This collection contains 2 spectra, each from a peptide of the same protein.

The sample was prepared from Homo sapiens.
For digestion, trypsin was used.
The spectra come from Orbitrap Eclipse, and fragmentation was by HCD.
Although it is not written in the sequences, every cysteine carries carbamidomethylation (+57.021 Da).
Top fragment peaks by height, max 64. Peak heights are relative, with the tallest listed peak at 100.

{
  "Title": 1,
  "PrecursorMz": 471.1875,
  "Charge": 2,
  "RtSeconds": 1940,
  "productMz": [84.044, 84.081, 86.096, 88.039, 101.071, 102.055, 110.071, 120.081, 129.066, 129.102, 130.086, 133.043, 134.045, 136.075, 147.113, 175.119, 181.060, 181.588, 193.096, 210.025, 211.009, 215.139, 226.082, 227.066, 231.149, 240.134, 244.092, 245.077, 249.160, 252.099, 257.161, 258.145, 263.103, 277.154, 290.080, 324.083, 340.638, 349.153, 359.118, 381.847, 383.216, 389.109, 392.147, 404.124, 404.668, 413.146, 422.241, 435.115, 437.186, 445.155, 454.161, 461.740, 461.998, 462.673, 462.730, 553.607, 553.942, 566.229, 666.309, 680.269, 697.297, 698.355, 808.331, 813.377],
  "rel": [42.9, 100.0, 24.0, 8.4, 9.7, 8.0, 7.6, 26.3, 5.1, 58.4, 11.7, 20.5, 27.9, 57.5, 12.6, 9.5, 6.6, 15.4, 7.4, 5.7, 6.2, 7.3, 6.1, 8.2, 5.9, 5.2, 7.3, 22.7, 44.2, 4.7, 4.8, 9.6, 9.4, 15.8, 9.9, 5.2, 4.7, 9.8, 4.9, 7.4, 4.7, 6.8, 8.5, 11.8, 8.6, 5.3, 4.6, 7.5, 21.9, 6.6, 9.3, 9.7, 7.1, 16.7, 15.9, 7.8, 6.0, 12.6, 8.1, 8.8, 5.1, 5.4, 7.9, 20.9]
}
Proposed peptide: YICENQD (fairly high, 95%)
Interpreted peaks: 136.075 imm Y | 249.160 a2 | 84.044 imm E-H2O | 134.045 y1 | 86.096 imm L/I | 245.077 y2-NH3 | 437.186 b3 | 133.043 imm C(cam) | 462.673 precursor-NH3++ | 277.154 b2 | 566.229 b4 | 404.124 int(CEN) | 101.071 imm Q | 680.269 b5 | 88.039 imm D | 102.055 imm E | 808.331 b6 | 244.092 y2-H2O | 359.118 y3-NH3

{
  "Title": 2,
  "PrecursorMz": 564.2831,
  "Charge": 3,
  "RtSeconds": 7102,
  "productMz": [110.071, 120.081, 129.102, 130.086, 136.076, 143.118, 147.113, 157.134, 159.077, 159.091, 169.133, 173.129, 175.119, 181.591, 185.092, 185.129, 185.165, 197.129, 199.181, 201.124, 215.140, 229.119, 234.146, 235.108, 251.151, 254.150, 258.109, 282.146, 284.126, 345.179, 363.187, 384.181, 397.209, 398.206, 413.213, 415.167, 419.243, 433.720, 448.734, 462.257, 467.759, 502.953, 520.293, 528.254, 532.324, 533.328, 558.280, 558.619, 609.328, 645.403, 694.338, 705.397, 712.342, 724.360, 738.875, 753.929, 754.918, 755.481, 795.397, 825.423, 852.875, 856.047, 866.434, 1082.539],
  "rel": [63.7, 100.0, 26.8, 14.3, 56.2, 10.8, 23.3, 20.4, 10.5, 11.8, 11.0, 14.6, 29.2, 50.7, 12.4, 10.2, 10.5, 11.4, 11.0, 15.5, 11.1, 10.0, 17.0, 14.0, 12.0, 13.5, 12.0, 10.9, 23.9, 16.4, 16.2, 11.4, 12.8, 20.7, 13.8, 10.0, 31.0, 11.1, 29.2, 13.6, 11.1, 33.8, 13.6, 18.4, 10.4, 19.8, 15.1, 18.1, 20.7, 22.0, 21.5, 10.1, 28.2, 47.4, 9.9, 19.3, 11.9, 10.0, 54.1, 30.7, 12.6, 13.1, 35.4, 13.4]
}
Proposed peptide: MPADLPSLAADFVESK (high, 99%)
Interpreted peaks: 120.081 imm F | 795.397 y7 | 724.360 y6 | 866.434 y8 | 825.423 b8 | 712.342 b7 | 129.102 y1-H2O | 284.126 int(PAD) | 147.113 y1 | 694.338 b7-H2O | 398.206 y7++ | 609.328 y5 | 528.254 b5 | 558.619 precursor-NH3+++ | 234.146 y2 | 345.179 y3-H2O | 363.187 y3 | 558.280 precursor-H2O+++ | 130.086 y1-NH3 | 462.257 y4 | 1082.539 b11 | 397.209 int(PADL) | 258.109 int(AAD) | 433.720 y8++ | 415.167 b4

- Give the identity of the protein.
  Albumin (ALB, P02768).

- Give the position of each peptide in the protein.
  YICENQD (287-293), MPADLPSLAADFVESK (322-337).

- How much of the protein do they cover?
  23/609 residues (4%).